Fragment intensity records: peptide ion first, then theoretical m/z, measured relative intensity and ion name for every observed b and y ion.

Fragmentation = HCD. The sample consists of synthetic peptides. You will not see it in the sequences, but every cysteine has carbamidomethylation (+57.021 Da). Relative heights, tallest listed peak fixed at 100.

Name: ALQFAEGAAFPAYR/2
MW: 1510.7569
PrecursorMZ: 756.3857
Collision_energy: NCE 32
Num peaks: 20
175.119 15 y1
185.128 27 b2
313.187 53 b3
338.182 5 y2
409.219 4 y3
460.255 12 b4
506.272 72 y4
531.293 7 b5
653.341 38 y5
660.335 4 b6
717.357 2 b7
724.378 46 y6
788.394 4 b8
795.415 22 y7
852.436 100 y8
859.431 2 b9
981.479 70 y9
1052.516 69 y10
1199.584 59 y11
1327.643 5 y12

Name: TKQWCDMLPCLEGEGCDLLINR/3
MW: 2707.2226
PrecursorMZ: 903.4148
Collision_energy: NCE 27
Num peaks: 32
175.119 6 y1
230.150 6 b2
289.162 23 y2
358.208 3 b3
402.246 25 y3
515.330 15 y4
544.288 4 b4
628.414 11 y5
638.304 3 y11^2+
660.780 5 b10^2+
694.846 3 y12^2+
704.318 4 b5
717.322 2 b11^2+
743.441 11 y6
781.844 4 b12^2+
819.345 7 b6
823.387 68 y14^2+
879.929 4 y15^2+
903.472 100 y7
950.386 11 b7
960.493 46 y8
1063.470 68 b8
1089.536 11 y9
1097.457 3 b18^2+
1146.557 50 y10
1160.523 2 b9
1275.600 24 y11
1320.553 6 b10
1388.684 9 y12
1433.637 3 b11
1562.680 2 b12
1645.767 4 y14

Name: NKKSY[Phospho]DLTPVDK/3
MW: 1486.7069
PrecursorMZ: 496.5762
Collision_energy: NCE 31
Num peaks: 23
147.113 24 y1
229.634 22 y4^2+
243.145 1 b2
262.140 40 y2
280.158 6 y5^2+
351.155 4 b5^2+
361.208 8 y3
371.240 1 b3
408.668 28 b6^2+
458.261 100 y4
465.210 12 b7^2+
515.728 15 y8^2+
559.309 28 y5
564.260 5 b9^2+
623.292 12 y10^2+
671.308 1 b11^2+
672.393 8 y6
687.339 10 y11^2+
701.302 3 b5
787.420 5 y7
816.329 13 b6
929.413 8 b7
1030.460 11 b8

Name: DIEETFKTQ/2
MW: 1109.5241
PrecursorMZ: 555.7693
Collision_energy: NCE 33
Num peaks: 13
147.076 30 y1
229.118 100 b2
248.124 46 y2
312.671 14 y5^2+
358.161 30 b3
376.219 85 y3
487.203 6 b4
523.287 50 y4
588.251 3 b5
624.335 59 y5
753.378 37 y6
882.420 47 y7
964.462 3 b8

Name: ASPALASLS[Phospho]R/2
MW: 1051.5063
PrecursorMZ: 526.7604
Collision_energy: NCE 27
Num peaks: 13
159.076 11 b2
175.119 9 y1
256.129 7 b3
327.166 16 b4
440.250 14 b5
447.726 100 y8^2+
491.242 7 y9^2+
511.287 6 b6
542.233 14 y4
613.271 29 y5
726.355 25 y6
797.392 10 y7
894.444 22 y8

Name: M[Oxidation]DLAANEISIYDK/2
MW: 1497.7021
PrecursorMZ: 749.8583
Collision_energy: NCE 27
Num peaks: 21
147.113 5 y1
262.140 15 y2
263.070 67 b2
376.154 100 b3
425.203 33 y3
447.191 27 b4
518.228 9 b5
538.287 9 y4
618.827 2 y11^2+
625.319 31 y5
632.271 3 b6
738.403 14 y6
761.313 6 b7
867.446 11 y7
874.398 3 b8
961.430 1 b9
981.489 29 y8
1052.526 53 y9
1123.563 57 y10
1236.647 13 y11
1351.674 4 y12

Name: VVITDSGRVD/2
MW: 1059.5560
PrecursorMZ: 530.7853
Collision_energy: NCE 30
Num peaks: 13
134.045 2 y1
199.144 72 b2
312.228 8 b3
375.175 2 y7^2+
413.276 3 b4
431.717 10 y8^2+
446.236 5 y4
533.268 25 y5
648.295 42 y6
749.342 88 y7
828.457 1 b8
862.427 100 y8
961.495 7 y9

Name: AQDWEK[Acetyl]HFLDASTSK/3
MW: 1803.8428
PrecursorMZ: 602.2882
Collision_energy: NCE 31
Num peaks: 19
147.113 11 y1
200.103 37 b2
234.145 18 y2
315.130 11 b3
335.193 10 y3
422.225 11 y4
493.262 29 y5
503.254 17 y9^2+
588.306 34 y10^2+
608.289 23 y6
652.828 20 y11^2+
721.373 24 y7
745.867 36 y12^2+
803.381 100 y13^2+
867.410 1 y14^2+
868.441 37 y8
1005.500 34 y9
1175.605 7 y10
1304.648 4 y11

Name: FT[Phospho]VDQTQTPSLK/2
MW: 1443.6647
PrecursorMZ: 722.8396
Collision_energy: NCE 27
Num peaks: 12
147.113 11 y1
260.197 3 y2
329.090 10 b2
347.229 6 y3
444.282 66 y4
543.185 5 b4
545.329 27 y5
673.388 34 y6
774.436 42 y7
902.494 25 y8
1017.521 100 y9
1116.589 29 y10

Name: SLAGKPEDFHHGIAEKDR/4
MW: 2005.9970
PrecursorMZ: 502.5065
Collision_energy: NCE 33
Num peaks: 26
175.119 18 y1
201.123 20 b2
290.146 4 y2
309.664 2 y5^2+
394.717 2 y7^2+
403.876 4 y10^3+
418.241 7 y3
463.246 22 y8^2+
517.583 15 y13^3+
531.776 6 y9^2+
547.283 5 y4
560.281 3 y14^3+
579.289 7 y15^3+
602.968 33 y16^3+
605.310 13 y10^2+
618.321 9 y5
640.662 3 y17^3+
662.823 8 y11^2+
727.345 8 y12^2+
731.405 5 y6
775.871 100 y13^2+
788.426 28 y7
795.389 2 b15^2+
868.429 2 y15^2+
925.485 11 y8
1062.544 2 y9

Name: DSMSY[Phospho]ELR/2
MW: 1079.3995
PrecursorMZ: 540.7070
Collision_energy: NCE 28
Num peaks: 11
175.119 8 y1
203.066 13 b2
288.203 9 y2
334.107 2 b3
374.157 6 y5^2+
417.246 4 y3
439.678 27 y6^2+
483.194 1 y7^2+
660.275 24 y4
747.307 100 y5
878.348 31 y6

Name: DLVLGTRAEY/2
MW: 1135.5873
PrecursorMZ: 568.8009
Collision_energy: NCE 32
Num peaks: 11
182.081 8 y1
229.118 66 b2
328.187 26 b3
405.211 2 y7^2+
538.262 3 y4
639.310 8 y5
696.331 88 y6
755.441 2 b7
809.415 100 y7
908.484 29 y8
955.521 5 b9

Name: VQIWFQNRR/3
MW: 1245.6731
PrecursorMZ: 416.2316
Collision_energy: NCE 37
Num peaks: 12
175.119 90 y1
228.134 43 b2
287.164 7 y4^2+
331.220 6 y2
341.218 1 b3
360.699 47 y5^2+
453.738 100 y6^2+
510.280 87 y7^2+
573.322 9 y4
574.310 32 y8^2+
720.390 19 y5
906.469 10 y6